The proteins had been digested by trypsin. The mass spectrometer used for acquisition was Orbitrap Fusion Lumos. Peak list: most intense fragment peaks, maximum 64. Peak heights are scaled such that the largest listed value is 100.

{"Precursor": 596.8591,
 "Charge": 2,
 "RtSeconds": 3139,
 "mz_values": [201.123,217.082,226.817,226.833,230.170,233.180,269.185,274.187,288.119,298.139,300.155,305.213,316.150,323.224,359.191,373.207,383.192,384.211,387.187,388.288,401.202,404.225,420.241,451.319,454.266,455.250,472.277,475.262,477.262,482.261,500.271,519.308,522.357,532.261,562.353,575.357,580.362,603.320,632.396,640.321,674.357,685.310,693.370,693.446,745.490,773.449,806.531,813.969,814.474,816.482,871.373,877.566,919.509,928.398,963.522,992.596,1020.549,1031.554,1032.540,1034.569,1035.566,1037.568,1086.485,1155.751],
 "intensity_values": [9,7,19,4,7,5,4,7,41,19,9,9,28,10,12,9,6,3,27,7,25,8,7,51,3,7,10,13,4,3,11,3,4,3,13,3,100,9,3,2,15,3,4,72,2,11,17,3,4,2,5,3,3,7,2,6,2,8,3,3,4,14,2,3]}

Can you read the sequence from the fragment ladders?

Neutral mass 1191.704 Da (precursor m/z 596.8591, 2+).

The y series is read from the C-terminus and starts from water plus a proton (19.018):
y1 451.319: +432.301 = K(+304.21)
y2 580.362: +129.043 = E
y3 693.446: +113.084 = L/I
y4 806.531: +113.085 = L/I
y5 877.566: +71.035 = A
y6 992.596: +115.030 = D
Last y ion to whole peptide (MH+): 200.11 = perhaps L/I + S, or T + V (order unknown)

With a proton (1.007) as the starting point, the b ladder from the N-terminus reads:
b2 201.123: +200.116 = perhaps L/I + S, or T + V (order unknown)
b3 316.150: +115.027 = D
b4 387.187: +71.037 = A
b5 500.271: +113.084 = L/I
Gap between the last b ion and the whole peptide (MH+, less water): 674.43 = an open gap

That gives (200.116 Da)DALLEK[TMTpro]; these steps do not settle the rest. Mass does not tell L from I, so L stands for either.

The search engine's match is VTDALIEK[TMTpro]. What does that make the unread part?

VT accounts for the 200.116 gap (calc. 200.116).
Calculated mass 1191.704 Da; observed 1191.704 Da.

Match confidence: 0.99
Fragment assignments: [(201.123, "b2"), (217.082, "internal TD"), (288.119, "internal TDA"), (298.139, "b3-18"), (300.155, "internal DAL"), (305.213, "cleaved tag"), (316.150, "b3"), (359.191, "a4"), (387.187, "b4"), (401.202, "internal TDAL"), (451.319, "y1"), (472.277, "a5"), (482.261, "b5-18"), (500.271, "b5"), (562.353, "y2-18"), (580.362, "y2"), (693.446, "y3"), (806.531, "y4"), (877.566, "y5"), (992.596, "y6")]